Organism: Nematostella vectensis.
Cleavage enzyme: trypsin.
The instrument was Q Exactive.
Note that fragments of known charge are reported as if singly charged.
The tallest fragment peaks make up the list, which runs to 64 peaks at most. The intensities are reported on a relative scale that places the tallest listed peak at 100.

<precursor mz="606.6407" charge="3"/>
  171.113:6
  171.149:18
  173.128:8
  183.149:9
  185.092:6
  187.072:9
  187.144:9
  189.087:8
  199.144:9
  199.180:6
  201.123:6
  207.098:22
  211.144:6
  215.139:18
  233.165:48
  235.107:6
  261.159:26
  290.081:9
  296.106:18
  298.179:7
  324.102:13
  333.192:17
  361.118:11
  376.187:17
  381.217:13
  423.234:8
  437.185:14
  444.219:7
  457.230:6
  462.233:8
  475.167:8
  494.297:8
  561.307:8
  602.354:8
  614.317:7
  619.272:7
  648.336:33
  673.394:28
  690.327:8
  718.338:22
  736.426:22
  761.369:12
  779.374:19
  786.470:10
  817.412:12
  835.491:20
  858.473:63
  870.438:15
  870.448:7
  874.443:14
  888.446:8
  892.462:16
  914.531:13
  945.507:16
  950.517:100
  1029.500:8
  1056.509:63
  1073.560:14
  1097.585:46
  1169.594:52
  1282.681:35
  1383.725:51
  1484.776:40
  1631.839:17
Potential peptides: {"ADFTTLLGEGFKDTFR": 0.99}
Precursor error: +0.4 ppm
Backbone bonds with an ion: 8 of 15
Neutral mass: 1816.900 Da
Annotated peaks:
  171.113:6 (unknown)
  171.149:18 (unknown)
  173.128:8 (unknown)
  183.149:9 (unknown)
  185.092:6 (unknown)
  187.072:9 (b2)
  187.144:9 (unknown)
  189.087:8 (unknown)
  199.144:9 (unknown)
  199.180:6 (unknown)
  201.123:6 (unknown)
  207.098:22 (unknown)
  211.144:6 (unknown)
  215.139:18 (unknown)
  233.165:48 (unknown)
  235.107:6 (unknown)
  261.159:26 (unknown)
  290.081:9 (unknown)
  296.106:18 (unknown)
  298.179:7 (unknown)
  324.102:13 (unknown)
  333.192:17 (internal-GFK)
  361.118:11 (unknown)
  376.187:17 (unknown)
  381.217:13 (unknown)
  423.234:8 (y3)
  437.185:14 (unknown)
  444.219:7 (unknown)
  457.230:6 (unknown)
  462.233:8 (internal-EGFK)
  475.167:8 (unknown)
  494.297:8 (unknown)
  561.307:8 (unknown)
  602.354:8 (unknown)
  614.317:7 (unknown)
  619.272:7 (unknown)
  648.336:33 (unknown)
  673.394:28 (unknown)
  690.327:8 (unknown)
  718.338:22 (unknown)
  736.426:22 (unknown)
  761.369:12 (unknown)
  779.374:19 (unknown)
  786.470:10 (unknown)
  817.412:12 (unknown)
  835.491:20 (unknown)
  858.473:63 (unknown)
  870.438:15 (unknown)
  870.448:7 (y7)
  874.443:14 (unknown)
  888.446:8 (unknown)
  892.462:16 (unknown)
  914.531:13 (unknown)
  945.507:16 (unknown)
  950.517:100 (unknown)
  1029.500:8 (unknown)
  1056.509:63 (y9)
  1073.560:14 (unknown)
  1097.585:46 (unknown)
  1169.594:52 (y10)
  1282.681:35 (y11)
  1383.725:51 (y12)
  1484.776:40 (y13)
  1631.839:17 (y14)